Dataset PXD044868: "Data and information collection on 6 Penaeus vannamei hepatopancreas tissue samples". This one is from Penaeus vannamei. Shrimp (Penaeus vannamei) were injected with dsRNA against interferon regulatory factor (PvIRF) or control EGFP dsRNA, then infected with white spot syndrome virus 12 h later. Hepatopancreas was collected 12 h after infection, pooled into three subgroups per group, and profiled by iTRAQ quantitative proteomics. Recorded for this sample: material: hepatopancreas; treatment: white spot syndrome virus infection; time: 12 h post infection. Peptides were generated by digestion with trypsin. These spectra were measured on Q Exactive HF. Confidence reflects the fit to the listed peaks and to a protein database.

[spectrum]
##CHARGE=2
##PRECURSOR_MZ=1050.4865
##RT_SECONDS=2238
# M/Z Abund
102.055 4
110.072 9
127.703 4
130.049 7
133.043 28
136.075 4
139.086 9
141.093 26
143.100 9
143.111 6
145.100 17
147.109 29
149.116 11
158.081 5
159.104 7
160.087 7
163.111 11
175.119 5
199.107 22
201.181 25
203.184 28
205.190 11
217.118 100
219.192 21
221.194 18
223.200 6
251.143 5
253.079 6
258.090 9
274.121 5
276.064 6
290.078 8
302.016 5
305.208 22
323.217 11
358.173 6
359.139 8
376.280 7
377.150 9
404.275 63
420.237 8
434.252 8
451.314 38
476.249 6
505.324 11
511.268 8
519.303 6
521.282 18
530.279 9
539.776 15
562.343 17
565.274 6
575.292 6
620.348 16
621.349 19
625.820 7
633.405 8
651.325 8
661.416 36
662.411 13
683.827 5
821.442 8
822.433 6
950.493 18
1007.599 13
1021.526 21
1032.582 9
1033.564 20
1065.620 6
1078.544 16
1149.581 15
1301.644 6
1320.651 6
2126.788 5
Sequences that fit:
  (+304.21)-VTGVC(+57.02)EAGATC(+57.02)VVDC(+57.02)PT	confident, 99%
Share of listed intensity explained: 38%
Bonds covered: 11 of 16
Source protein: Peritrophin-44-like protein (C7M84_008577, A0A3R7P1R8)
Protein positions: 203-219
Protein's organism: Penaeus vannamei
Neutral mass: 2098.958 Da
Termini: one end was not made by the enzyme
Residues whose order the peaks leave open: T10-D14, P16-T17
Assigned peaks: y1-H2O = 102.055 | C(cam) immonium = 133.043 | y2-H2O = 199.107 | y2 = 217.118 | y3-H2O = 359.139 | a1 = 376.280 | y3 = 377.150 | b1 = 404.275 | b2 = 505.324 | b3 = 562.343 | b4 = 661.416 | b5 = 821.442 | b6 = 950.493 | b7 = 1021.526 | b8 = 1078.544 | b9 = 1149.581